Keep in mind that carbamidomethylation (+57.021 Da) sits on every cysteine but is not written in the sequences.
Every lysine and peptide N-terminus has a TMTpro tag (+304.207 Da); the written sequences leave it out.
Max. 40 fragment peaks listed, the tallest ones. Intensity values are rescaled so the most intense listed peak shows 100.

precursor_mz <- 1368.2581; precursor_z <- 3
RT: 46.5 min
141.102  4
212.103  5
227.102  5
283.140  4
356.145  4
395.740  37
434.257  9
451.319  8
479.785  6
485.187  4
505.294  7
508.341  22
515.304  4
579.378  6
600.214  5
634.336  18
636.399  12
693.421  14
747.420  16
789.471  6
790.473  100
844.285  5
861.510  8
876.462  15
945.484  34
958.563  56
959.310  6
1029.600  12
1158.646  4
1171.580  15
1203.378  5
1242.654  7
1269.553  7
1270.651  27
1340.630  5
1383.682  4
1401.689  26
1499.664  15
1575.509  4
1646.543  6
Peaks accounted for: y_1 +K 451.319; y_2 +G 508.341; y_3 +A 579.378; y_4 +G 636.399; y_5 +G 693.421; y_6 +P 790.473; y_6++ 395.740; y_7 +A 861.510; y_8 +P 958.563; y_8++ 479.785; y_9 +A 1029.600; y_9++ 515.304; y_10 +E 1158.646; b_1 +E 434.257; b_2 +A 505.294; b_3 +E 634.336; b_4 +L 747.420; b_5 +E 876.462; b_8 +S[Phospho]PE 1269.553; b_10 +VM 1499.664; b_6-H3PO4 945.484; b_8-H3PO4 1171.580; b_9-H3PO4 1270.651; b_10-H3PO4 1401.689; PGG internal 212.103; PE internal 227.102; APGG internal 283.140; PEE internal 356.145; PEEE internal 485.187; PEEED internal 600.214
ID: EAELES[Phospho]PEVMPEEEDEDDEDGGEEAPAPGGAGK
Reliability: very strong
Lower-ranked matches: none found
Modifications: phosphorylation on S6
Mass error: -0.4 ppm
Bond coverage: 17 of 32
From protein: SURP and G-patch domain-containing protein 2 (SUGP2, Q8IX01)
Neutral mass: 4101.752 Da

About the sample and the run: Sample source (organism): Homo sapiens. SDS lysis, reduction/alkylation, methanol/chloroform precipitation, Lys-C/trypsin digestion, Fe-NTA phosphopeptide enrichment, TMTpro 18plex labelling, high-pH reversed-phase fractionation into 24 fractions, LC-MS/MS on Orbitrap Ascend. Experimental condition: run type: fraction series; extract: Fe-NTA phosphopeptide enrichment; fraction: 17. Proteolysis: trypsin. The instrument in this experiment was Orbitrap Ascend; ions were fragmented by HCD.